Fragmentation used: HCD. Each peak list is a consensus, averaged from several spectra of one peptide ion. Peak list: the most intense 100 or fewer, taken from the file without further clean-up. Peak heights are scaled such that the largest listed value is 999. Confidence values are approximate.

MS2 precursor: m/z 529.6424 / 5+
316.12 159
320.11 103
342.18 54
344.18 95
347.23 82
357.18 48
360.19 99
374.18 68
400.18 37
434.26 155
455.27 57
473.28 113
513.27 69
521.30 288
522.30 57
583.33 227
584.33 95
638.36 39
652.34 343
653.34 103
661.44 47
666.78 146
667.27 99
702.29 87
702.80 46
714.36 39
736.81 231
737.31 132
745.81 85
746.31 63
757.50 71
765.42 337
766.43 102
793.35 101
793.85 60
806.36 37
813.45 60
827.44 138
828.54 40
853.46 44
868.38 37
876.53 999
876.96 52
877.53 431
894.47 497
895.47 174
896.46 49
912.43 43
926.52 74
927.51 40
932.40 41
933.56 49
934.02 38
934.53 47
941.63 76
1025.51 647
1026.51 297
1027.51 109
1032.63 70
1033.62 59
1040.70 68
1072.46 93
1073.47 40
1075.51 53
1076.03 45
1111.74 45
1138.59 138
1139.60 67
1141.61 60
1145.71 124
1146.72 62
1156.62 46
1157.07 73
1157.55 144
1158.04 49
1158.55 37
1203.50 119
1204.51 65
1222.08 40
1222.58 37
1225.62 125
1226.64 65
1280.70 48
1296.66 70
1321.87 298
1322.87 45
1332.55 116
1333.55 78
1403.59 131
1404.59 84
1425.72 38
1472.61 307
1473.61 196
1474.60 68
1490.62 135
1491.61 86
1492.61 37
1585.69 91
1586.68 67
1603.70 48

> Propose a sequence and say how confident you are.
DAEYDLVHEMEASLM(ox)ELMSSSLK
Estimated confidence: 98%
Runners-up: n/a

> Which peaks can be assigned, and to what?
- y8, 894.47
- y6, 652.34
- y7, 765.42
- b13-H2O, 1472.61
- y5, 521.30
- b13-H2O^2, 736.81
- b13-H2O M+1, 1473.61
- y8 M+1, 895.47
- b3, 316.12
- y4, 434.26
- b11^2, 666.78
- b13, 1490.62
- b13-H2O^2 M+1, 737.31
- b12, 1403.59
- b10, 1203.50
- b11, 1332.55
- y6 M+1, 653.34
- y7 M+1, 766.43
- b14-H2O^2, 793.35
- b11^2 M+1, 667.27
- b9, 1072.46
- b14-H2O, 1585.69
- b12^2, 702.29
- b13 M+1, 1491.61
- b13^2, 745.81
- b12 M+1, 1404.59
- y3, 347.23
- b11 M+1, 1333.55
- ELM internal, 374.18
- b13-H2O M+2, 1474.60
- b14-H2O M+1, 1586.68
- b10 M+1, 1204.51
- b13^2 M+1, 746.31
- b14-H2O^2 M+1, 793.85
- y5 M+1, 522.30
- y8 M+2, 896.46
- b14, 1603.70
- b12^2 M+1, 702.80
- b9 M+1, 1073.47
- b13 M+2, 1492.61
- b7, 806.36

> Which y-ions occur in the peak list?
y3, y4, y5, y6, y7 and y8.